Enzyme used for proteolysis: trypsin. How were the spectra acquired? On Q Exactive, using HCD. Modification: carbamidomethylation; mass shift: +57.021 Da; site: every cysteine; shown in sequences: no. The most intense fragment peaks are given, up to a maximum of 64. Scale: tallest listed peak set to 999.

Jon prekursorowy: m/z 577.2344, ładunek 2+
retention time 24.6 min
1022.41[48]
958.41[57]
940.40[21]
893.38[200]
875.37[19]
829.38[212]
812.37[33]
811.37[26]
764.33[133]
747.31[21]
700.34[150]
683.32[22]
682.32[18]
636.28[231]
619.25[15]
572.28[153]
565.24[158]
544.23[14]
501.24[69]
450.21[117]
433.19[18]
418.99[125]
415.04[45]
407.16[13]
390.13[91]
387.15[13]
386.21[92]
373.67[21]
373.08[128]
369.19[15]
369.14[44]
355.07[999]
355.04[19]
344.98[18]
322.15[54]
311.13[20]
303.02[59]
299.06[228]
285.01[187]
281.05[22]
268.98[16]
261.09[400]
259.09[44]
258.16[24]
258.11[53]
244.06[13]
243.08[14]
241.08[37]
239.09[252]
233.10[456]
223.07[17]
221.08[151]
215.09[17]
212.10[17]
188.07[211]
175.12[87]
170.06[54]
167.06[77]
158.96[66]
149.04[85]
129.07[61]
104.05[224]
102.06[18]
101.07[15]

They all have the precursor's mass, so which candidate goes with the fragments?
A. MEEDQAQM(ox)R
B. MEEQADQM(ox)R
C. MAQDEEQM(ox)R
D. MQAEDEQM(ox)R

Answer: B

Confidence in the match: firm
Marked peaks:
175.12 → y1
322.15 → y2
450.21 → y3
565.24 → y4
636.28 → y5
764.33 → y6
893.38 → y7
1022.41 → y8
261.09 → b2
390.13 → b3
258.16 → y2-CH4SO
386.21 → y3-CH4SO
433.19 → y3-NH3
501.24 → y4-CH4SO
572.28 → y5-CH4SO
619.25 → y5-NH3
700.34 → y6-CH4SO
747.31 → y6-NH3
373.67 → y6-H2O²⁺
829.38 → y7-CH4SO
875.37 → y7-H2O
233.10 → a2
369.14 → int(EEQ-H2O)
387.15 → int(EEQ)
101.07 → Q immonium
102.06 → E immonium
104.05 → M immonium